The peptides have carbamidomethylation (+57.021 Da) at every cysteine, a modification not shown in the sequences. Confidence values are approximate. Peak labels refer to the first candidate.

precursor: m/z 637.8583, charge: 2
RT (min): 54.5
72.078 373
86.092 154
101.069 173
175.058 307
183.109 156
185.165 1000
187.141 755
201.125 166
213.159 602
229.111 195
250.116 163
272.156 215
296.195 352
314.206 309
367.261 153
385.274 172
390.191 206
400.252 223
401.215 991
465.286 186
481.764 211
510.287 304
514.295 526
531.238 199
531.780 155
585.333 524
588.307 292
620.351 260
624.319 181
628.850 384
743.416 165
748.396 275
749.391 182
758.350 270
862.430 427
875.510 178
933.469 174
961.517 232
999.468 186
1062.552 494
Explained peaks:
401.215 → y3 +PER
514.295 → y4 +L
585.333 → y5 +A
748.396 → y6 +Y
862.430 → y7 +N
961.517 → y8 +V
1062.552 → y9 +T
531.780 → y9²⁺
213.159 → b2 +VL
314.206 → b3 +T
296.195 → b3-H2O
510.287 → b5-NH3
185.165 → a2
628.850 → precursor-H2O²⁺
Ranking: {"VLTVNYALPER": "99%"}
Modified residues: none
Molecular formula: C58H95N15O17
Error: -0.8 ppm
Matched intensity: 53%
Bond coverage: 7 of 10
Source protein: Peptidyl-prolyl cis-trans isomerase E (L484_026449, W9RAJ7)
Neutral mass: 1273.702 Da
Stretches of unproven order: V1-L2, P9-R11

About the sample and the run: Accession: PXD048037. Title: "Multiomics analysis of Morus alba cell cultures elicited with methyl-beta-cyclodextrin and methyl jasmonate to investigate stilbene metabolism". The sample was sourced from Morus alba. Recorded for this sample: material: suspension culture cells; extract: total protein, phenol extraction, tryptic digest; time: 72 h. The proteins underwent trypsin digestion. The measurements used 6550 iFunnel Q-TOF LC/MS as the mass spectrometer and CID for fragmentation.